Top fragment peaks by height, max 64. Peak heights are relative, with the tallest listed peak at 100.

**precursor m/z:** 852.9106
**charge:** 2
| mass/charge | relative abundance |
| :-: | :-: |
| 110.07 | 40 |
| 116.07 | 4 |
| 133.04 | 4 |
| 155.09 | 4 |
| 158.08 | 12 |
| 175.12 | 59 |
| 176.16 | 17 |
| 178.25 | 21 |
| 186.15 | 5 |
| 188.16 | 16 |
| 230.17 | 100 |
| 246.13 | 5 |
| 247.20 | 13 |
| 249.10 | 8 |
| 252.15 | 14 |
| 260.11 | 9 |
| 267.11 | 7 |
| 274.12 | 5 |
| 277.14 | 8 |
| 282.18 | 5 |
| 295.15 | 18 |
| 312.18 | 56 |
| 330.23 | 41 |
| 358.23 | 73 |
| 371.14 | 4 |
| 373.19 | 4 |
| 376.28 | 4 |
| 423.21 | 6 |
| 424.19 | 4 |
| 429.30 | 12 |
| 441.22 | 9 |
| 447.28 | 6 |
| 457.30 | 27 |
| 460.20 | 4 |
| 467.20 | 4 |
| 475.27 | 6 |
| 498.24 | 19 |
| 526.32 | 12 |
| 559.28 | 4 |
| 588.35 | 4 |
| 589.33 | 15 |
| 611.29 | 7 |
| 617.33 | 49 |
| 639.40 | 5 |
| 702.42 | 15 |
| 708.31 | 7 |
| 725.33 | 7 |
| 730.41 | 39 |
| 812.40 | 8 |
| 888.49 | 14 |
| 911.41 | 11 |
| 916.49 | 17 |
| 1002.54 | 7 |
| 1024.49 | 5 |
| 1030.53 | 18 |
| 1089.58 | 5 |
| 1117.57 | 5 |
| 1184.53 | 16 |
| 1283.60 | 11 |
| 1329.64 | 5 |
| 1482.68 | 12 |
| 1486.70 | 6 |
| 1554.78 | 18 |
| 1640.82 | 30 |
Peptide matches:
#1 (tmt)-QVC(cam)LWNSM(ox)EHR (99%)
Mods: a TMT 6/10/11-plex tag on the N-terminus, carbamidomethylation on C3 and oxidation on M8
Molecular formula: C69[13C]4H114N21[15N]O21S2
Share of listed intensity explained: 73%
Cleavages seen: 10 of 10
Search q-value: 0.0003
From protein: Echinoderm microtubule-associated protein-like 4 (EML4, Q9HC35)
Residues: 615-625
Protein's organism: Homo sapiens
Observed mass: 1703.807 Da
Ion assignments: imm. H 110.07, y1 175.12, intact tag 230.17, internal C(cam)L-28 246.13, internal EH-18 249.10, internal VC(cam) 260.11, internal EH 267.11, internal C(cam)L 274.12, y2-17 295.15, y2 312.18, a1 330.23, b1 358.23, internal VC(cam)L 373.19, y3-18 423.21, y3-17 424.19, a2 429.30, y3 441.22, b2 457.30, internal C(cam)LW 460.20, a3 589.33, y5-64 611.29, b3 617.33, a4 702.42, y6-64 725.33, b4 730.41, a5 888.49, y7-64 911.41, b5 916.49, a6 1002.54, y8-64 1024.49, b6 1030.53, a7 1089.58, b7 1117.57, y9-64 1184.53, y10-64 1283.60, b9-64 1329.64

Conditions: Sample organism: Homo sapiens. Sample details: material: secretome (cell culture supernatant). Digestion was done with trypsin. Instrument | Q Exactive.